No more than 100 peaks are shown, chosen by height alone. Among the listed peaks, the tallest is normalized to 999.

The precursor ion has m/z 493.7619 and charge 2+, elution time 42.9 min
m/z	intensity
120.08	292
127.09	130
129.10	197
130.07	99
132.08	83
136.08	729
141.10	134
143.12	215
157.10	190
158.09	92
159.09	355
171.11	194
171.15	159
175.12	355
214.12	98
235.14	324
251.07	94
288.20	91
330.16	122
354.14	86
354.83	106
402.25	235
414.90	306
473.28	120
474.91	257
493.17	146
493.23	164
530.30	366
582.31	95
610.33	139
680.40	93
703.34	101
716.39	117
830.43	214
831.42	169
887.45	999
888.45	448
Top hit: VGGGWQNLR (99%)
PTMs: none; Molecular formula: C43H67N15O12; Monoisotopic mass: 985.5094 Da; Precursor error: -0.1 ppm; Share of listed intensity explained: 46%; Backbone bonds with an ion: 8 of 8; Protein's organism: Salpingoeca rosetta; Observed mass: 985.509 Da; Residues whose order the peaks leave open: none
Interpreted peaks:
* 175.12 = y1
* 288.20 = y2
* 402.25 = y3
* 530.30 = y4
* 716.39 = y5
* 830.43 = y7
* 887.45 = y8
* 157.10 = b2
* 214.12 = b3
* 158.09 = y1-NH3
* 129.10 = a2
* 159.09 = W immonium
* 888.45 = y8 isotope

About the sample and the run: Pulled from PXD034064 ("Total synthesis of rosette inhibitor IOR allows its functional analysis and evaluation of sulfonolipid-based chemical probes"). Proteins were cut into peptides with trypsin.